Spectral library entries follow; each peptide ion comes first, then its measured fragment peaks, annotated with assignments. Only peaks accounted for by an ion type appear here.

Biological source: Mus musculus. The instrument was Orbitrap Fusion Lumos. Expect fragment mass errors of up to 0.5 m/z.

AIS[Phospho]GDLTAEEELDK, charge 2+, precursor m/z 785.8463
(129.13, 631) y1-H2O
(147.11, 500) y1
(157.13, 1000) a2
(167.11, 298) b2-H2O
(185.16, 509) b2
(244.14, 276) y2-H2O
(254.18, 247) b3-H3PO4
(262.08, 353) y2
(311.18, 240) b4-H3PO4
(352.20, 294) b3
(375.24, 355) y3
(426.32, 542) b5-H3PO4
(487.21, 286) y4-NH3
(524.26, 250) b5 or y9 2+
(539.34, 262) b6-H3PO4
(633.36, 333) y5
(762.43, 300) y6
(833.37, 476) y7
(834.40, 272) y7 iso1
(934.53, 600) y8
(935.50, 377) y8 iso1
(1047.66, 230) y9
Reliability: 0.99